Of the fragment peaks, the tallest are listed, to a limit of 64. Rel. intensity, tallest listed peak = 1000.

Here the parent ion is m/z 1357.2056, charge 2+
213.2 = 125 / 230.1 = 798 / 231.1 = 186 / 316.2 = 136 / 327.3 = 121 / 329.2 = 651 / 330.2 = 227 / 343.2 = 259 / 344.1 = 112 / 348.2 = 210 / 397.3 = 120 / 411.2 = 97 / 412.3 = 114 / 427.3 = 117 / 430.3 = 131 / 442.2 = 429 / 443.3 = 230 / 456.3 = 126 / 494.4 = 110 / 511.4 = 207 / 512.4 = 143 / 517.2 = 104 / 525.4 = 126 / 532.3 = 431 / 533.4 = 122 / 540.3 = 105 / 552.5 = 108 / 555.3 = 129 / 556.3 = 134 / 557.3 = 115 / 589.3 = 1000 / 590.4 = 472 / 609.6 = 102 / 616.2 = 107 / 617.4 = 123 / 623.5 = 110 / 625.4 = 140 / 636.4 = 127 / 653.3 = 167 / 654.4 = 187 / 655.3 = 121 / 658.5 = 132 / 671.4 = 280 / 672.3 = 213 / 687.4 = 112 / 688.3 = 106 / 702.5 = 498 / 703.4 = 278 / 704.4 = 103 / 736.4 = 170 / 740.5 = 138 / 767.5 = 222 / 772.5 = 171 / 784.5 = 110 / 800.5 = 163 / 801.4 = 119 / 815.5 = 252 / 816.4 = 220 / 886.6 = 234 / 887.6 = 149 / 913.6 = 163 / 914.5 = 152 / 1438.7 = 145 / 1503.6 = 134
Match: TQVLNDISLDIPSGQM[Oxidation]VALLGPSGSGK, strong, 90%
Modified residues: oxidation on M16
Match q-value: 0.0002
Peak assignments: b2 = 230.1, b3 = 329.2, y4 = 348.2, b4 = 442.2, y6 = 532.3, y6 isotope = 533.4, b5 = 556.3, y7 = 589.3, y7 isotope = 590.4, b6-18 = 653.3, b6-17 = 654.4, b6 = 671.4, y8 = 702.5, y8 isotope = 703.4, b7-17 = 767.5, b7 = 784.5, y9 = 815.5, y10 = 886.6, y10 isotope = 887.6

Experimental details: Sample details: organism: Salmonella enterica serovar Typhimurium; material: cells; medium: M9CA medium with glucose. Proteins were proteolysed with trypsin. Instrument used: Orbitrap Fusion Lumos. Fragment tolerance: 0.5 m/z.